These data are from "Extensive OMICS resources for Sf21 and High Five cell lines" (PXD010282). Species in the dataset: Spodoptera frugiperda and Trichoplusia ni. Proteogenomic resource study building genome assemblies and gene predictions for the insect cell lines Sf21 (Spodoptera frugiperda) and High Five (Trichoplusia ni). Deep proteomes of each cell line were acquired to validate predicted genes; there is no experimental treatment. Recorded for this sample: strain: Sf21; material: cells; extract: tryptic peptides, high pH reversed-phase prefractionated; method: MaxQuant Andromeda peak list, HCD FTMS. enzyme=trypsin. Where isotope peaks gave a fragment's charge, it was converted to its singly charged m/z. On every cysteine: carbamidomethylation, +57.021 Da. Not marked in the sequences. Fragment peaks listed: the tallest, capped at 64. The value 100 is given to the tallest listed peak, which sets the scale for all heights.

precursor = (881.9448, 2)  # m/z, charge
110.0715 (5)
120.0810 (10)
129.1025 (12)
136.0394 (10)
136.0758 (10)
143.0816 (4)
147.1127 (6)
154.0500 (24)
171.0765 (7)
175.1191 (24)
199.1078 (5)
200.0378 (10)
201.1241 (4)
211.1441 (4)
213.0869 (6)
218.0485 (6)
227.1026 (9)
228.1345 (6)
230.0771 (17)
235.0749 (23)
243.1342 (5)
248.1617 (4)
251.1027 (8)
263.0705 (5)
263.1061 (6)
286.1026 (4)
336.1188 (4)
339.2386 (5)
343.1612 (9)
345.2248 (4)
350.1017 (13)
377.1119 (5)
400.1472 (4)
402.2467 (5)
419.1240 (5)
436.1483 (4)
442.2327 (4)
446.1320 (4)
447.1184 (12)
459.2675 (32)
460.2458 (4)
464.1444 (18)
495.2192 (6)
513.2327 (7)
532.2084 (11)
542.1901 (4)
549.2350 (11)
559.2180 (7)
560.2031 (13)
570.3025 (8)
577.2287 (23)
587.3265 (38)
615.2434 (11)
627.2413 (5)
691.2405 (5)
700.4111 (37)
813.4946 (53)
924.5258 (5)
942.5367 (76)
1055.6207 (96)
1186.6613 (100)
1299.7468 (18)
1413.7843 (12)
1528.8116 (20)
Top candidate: SM(ox)DNLMLELIQGGAVR
Match confidence: 99%
Alternatives: none
Modifications: oxidation on M2
Molecular formula: C73H127N21O25S2
Calculated monoisotopic mass: 1761.8753 Da
Mass error: -0.2 ppm
Intensity explained: 78%
Cleavages seen: 13 of 15
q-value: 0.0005
Assignments: b2-CH4SO 171.08; y1 175.12; int NL 228.13; int DN 230.08; b2 235.07; int LE 243.13; int M(ox)D 263.07; b3-CH4SO 286.10; int DNL 343.16; y3 345.22; b3 350.10; int M(ox)DN 377.11; b4-CH4SO 400.15; y4 402.25; a4 436.15; b4-H2O 446.13; b4-NH3 447.12; y5 459.27; b4 464.14; b5-CH4SO 513.23; a5 549.24; b5-H2O 559.22; b5-NH3 560.20; y6-NH3 570.30; b5 577.23; y6 587.33; b6-NH3 691.24; y7 700.41; y8 813.49; y9-H2O 924.53; y9 942.54; y10 1055.62; y11 1186.66; y12 1299.75; y13 1413.78; y14 1528.81